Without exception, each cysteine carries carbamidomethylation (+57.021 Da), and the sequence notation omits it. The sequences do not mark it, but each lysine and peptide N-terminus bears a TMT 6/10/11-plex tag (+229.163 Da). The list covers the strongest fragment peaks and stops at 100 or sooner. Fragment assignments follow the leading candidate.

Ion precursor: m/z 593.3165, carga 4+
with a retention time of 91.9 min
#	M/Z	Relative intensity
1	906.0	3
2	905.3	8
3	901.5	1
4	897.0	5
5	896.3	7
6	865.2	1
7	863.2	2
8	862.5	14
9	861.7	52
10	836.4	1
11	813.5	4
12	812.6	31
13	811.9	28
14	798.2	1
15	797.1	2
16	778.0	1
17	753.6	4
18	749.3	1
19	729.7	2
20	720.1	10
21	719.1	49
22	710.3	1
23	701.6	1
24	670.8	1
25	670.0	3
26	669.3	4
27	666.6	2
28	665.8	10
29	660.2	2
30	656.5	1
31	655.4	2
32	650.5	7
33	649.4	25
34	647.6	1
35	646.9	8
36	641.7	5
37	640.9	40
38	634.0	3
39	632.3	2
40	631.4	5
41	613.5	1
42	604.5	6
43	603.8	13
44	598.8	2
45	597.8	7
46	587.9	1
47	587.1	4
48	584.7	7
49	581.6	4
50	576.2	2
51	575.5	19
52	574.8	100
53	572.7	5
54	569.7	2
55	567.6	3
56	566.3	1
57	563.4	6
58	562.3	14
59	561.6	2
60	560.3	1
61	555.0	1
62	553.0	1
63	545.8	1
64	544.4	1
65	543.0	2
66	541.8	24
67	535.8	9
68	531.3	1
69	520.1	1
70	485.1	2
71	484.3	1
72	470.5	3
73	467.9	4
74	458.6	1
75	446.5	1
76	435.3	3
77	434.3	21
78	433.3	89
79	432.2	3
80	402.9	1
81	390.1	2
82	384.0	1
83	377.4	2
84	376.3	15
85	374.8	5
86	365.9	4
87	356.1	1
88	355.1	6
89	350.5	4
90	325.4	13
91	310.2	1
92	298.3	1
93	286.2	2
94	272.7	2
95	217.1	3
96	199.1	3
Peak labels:
mz,ion
376.3,y1 +K
433.3,y2 +G
562.3,y3 +E
649.4,y4 +S
325.4,y4++
634.0,b9++
719.1,b11++ +AV
811.9,b12++ +W
861.7,b13++ +V
905.3,b14++ +S
631.4,y4-H2O
377.4,y1 13C
434.3,y2 13C
563.4,y3 13C
632.3,y4-H2O 13C
650.5,y4 13C
Peptide: DTIQHQQGEAVWVSEGK (99%)
Mods: only the fixed ones; Calculated monoisotopic mass: 2369.2381 Da; Explained intensity: 43%; Cleavages seen: 7 of 16; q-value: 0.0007; Species: Homo sapiens; Observed mass: 2369.237 Da; Order not shown by the fragments: D1-E9, A10-V11

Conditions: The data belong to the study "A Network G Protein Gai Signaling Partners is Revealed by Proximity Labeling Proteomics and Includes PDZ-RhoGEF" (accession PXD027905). The origin of the sample is Homo sapiens. For digestion, trypsin was used. Instrument and fragmentation method: Orbitrap Fusion, CID. Low-resolution MS/MS; allow 0.5 m/z on fragment masses.